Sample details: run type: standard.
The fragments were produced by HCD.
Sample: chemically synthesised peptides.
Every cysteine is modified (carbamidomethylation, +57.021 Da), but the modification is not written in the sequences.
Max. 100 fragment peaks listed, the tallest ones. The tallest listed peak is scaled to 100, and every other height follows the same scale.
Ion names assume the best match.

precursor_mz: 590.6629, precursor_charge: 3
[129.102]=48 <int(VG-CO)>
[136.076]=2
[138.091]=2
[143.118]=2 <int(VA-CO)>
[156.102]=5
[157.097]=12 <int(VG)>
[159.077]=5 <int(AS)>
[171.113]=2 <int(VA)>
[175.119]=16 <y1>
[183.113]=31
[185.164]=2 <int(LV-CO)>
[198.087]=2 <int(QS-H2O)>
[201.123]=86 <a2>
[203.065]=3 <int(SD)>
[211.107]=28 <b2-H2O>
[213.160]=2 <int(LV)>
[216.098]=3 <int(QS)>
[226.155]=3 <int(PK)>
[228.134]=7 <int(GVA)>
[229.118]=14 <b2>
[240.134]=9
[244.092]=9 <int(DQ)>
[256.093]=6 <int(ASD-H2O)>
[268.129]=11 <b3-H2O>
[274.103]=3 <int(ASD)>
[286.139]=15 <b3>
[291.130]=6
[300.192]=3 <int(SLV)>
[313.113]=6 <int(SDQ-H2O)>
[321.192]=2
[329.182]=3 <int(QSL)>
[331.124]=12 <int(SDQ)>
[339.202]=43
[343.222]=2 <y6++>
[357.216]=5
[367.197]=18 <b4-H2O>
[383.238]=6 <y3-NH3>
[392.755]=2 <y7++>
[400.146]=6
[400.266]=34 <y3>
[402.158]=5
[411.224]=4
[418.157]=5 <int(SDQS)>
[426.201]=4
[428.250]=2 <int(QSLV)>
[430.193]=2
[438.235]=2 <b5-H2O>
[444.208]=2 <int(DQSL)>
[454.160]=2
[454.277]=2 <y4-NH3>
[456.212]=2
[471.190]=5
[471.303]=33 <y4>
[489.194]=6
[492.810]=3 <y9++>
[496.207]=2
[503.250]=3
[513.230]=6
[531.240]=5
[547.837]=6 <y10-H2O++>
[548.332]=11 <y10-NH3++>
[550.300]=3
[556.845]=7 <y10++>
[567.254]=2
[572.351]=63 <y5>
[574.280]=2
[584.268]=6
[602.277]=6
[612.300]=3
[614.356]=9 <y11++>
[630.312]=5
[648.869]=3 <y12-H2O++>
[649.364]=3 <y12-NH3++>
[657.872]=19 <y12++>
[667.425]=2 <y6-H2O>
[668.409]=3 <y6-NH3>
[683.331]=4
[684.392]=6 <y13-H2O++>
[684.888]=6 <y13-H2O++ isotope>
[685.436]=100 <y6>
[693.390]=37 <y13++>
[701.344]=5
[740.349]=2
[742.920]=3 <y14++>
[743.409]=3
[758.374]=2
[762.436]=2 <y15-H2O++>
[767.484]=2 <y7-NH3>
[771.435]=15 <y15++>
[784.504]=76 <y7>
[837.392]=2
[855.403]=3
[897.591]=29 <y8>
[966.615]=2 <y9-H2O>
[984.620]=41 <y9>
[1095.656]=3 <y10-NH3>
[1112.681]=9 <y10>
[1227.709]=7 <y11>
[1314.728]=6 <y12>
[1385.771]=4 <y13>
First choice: EVGVASDQSLVLTAPKR
Confidence: very high
Modifications: none | Calculated monoisotopic mass: 1768.9683 Da | Explained intensity: 81% | Bonds covered: 14 of 16 | Measured neutral mass: 1768.967 Da | Order not shown by the fragments: E1-V2, P15-K16